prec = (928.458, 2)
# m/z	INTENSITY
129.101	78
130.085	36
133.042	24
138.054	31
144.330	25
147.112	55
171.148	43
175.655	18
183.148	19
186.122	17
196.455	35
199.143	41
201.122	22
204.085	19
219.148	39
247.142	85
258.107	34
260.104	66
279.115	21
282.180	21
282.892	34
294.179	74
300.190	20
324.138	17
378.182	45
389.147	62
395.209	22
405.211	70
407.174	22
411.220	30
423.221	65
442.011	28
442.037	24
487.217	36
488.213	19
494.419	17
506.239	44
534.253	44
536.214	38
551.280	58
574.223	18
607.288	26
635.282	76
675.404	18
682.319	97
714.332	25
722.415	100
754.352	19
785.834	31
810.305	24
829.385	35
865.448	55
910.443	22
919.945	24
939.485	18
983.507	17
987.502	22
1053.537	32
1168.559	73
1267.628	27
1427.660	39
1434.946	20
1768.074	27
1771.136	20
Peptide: VVTEC(+57.02)VDAMEPHEVIK
Match confidence: 90%
Alternatives: none in contention
Mods: carbamidomethylation on C5
Formula: C79H130N20O27S2
Calculated monoisotopic mass: 1854.8856 Da
Intensity explained: 30%
Protein match: 3'(2'),5'-bisphosphate nucleotidase 1 (BPNT1, A0A671XM87)
Species: Sparus aurata
Measured neutral mass: 1854.901 Da
Order not shown by the fragments: A8-E10, P11-I15
Assigned peaks: y1-18 = 129.101; y1-17 = 130.085; immonium C(cam) = 133.042; y1 = 147.112; a2 = 171.148; b2 = 199.143; b3-18 = 282.180; b3 = 300.190; EC(+57.02)V internal = 389.147; b4-18 = 411.220; y12(2+) = 714.332; y6 = 722.415; y9 = 1053.537; y10 = 1168.559; y11 = 1267.628; y12 = 1427.660

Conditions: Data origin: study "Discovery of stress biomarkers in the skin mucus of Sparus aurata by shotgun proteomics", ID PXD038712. The sample was prepared from Sparus aurata. Sample conditions: material: skin mucus; treatment: hypoxia. The digest was prepared with trypsin. MS used: Q Exactive.